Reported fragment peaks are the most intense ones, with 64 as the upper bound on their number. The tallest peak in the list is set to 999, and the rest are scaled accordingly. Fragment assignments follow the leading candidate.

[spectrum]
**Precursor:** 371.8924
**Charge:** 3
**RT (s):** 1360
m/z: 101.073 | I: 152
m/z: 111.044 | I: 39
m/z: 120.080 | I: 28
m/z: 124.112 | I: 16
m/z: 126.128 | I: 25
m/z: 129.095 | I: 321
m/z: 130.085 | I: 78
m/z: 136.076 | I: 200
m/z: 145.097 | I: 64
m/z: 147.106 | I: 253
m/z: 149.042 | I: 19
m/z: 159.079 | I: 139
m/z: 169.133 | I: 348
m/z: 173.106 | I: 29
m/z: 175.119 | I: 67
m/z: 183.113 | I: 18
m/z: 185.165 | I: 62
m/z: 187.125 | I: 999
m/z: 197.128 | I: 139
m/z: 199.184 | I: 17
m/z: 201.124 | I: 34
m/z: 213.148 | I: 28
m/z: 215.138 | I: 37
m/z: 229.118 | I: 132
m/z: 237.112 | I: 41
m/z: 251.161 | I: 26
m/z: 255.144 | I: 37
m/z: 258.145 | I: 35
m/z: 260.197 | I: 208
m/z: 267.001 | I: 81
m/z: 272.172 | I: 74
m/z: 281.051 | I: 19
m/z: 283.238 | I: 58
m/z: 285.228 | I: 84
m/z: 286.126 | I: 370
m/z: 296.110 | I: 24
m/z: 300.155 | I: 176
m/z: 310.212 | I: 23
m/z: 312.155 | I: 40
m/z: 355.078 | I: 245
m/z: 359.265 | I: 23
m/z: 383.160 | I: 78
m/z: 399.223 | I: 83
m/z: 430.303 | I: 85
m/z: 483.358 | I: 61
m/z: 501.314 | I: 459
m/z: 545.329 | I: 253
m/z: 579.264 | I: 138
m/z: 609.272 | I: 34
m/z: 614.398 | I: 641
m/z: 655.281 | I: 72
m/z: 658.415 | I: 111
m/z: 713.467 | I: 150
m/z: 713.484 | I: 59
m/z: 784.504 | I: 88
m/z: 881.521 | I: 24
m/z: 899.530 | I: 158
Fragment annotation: 175.12 = y(1), 272.17 = y(2), 501.31 = y(4), 251.16 = y(4)²⁺, 614.40 = y(5), 713.47 = y(6), 784.50 = y(7), 899.53 = y(8), 215.14 = b(2), 255.14 = y(2)-NH3, 881.52 = y(8)-H2O, 197.13 = b(2)-H2O, 312.16 = b(3)-H2O, 300.16 = internal-IDA, 399.22 = internal-IDAV
Likeliest peptide: TIDAVIKTPR (0.99)
Elemental formula: C49H88N14O15; Mass error: +0.0 ppm; Matched intensity: 30%; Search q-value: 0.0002; Source protein: Vitellogenin (EOD39_12989, A0A662YPP2); Residues: 1311-1320

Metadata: Taxonomy: Acipenser baerii. The protease used was trypsin. The mass spectrometer was Orbitrap Exploris 480.